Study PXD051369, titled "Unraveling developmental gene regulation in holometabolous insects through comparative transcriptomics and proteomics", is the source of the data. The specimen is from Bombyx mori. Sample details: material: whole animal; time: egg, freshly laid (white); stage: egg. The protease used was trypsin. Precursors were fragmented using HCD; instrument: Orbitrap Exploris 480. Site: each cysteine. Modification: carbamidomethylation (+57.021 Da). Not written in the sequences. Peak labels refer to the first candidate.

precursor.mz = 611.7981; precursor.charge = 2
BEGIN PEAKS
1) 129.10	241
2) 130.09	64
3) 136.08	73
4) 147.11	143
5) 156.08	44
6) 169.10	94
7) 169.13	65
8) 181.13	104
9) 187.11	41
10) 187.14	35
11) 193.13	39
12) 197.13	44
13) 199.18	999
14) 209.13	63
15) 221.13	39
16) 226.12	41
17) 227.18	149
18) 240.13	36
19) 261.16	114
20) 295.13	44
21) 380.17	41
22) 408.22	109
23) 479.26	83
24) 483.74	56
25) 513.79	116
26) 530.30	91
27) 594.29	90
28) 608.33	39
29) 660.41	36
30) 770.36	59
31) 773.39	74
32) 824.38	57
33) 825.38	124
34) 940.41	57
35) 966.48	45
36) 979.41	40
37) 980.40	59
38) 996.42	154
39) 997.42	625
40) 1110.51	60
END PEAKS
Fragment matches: 147.11 (y1); 261.16 (y2); 408.22 (y3); 479.26 (y4); 824.38 (y7); 996.42 (y9); 227.18 (b2); 129.10 (y1-H2O); 130.09 (y1-NH3); 199.18 (a2)
Candidate sequences:
1. LIGDGCQAFNK - almost certain, 99%
Mods: only the fixed ones
Theoretical neutral mass: 1221.5812 Da
Backbone bonds with an ion: 6 of 10
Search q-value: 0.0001
Neutral mass: 1221.582 Da
Residues whose order the peaks leave open: G3-D4, G5-Q7